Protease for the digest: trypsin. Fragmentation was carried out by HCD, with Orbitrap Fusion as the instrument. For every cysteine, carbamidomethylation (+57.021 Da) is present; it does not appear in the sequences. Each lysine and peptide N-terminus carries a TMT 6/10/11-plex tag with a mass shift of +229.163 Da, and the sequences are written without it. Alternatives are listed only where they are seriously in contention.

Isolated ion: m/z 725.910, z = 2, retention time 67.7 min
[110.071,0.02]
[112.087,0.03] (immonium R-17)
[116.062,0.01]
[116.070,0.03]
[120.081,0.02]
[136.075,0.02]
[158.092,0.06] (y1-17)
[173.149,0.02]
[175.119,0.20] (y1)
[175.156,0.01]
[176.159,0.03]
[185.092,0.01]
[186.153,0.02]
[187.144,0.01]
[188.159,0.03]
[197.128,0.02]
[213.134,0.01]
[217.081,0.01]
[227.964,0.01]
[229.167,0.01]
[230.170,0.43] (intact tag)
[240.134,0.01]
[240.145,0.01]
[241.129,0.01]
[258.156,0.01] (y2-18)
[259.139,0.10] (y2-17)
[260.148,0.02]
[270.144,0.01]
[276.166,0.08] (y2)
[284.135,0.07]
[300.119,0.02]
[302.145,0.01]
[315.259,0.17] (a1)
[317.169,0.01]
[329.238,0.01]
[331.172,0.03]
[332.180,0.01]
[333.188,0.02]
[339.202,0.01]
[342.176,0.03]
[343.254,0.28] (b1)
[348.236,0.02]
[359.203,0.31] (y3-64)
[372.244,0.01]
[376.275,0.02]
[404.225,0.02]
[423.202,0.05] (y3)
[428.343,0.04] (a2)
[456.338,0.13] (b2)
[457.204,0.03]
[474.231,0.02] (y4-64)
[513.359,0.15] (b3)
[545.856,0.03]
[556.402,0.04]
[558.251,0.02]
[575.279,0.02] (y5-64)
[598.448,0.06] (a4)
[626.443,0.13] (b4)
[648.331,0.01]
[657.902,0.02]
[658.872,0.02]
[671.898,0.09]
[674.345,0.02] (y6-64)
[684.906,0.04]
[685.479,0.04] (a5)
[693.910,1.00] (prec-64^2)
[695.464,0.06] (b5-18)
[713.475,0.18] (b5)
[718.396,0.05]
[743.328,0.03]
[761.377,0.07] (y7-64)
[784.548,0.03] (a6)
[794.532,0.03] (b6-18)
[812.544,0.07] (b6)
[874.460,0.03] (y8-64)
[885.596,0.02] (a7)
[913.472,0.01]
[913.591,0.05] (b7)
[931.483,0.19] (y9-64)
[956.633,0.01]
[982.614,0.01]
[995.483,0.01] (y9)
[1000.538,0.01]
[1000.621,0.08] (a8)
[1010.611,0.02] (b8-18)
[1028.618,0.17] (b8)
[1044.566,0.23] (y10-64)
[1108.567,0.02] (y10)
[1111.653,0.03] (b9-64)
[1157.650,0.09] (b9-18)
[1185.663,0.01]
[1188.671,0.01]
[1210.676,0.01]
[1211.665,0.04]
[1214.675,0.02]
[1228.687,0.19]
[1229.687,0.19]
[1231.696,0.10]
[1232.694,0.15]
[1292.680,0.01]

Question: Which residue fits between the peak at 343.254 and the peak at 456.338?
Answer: The residue mass of leucine or isoleucine (L/I) is 113.084, which matches the gap of 113.084.

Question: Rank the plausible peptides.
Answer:
1) LLGLSVTDM[+15.9949]TR [99%]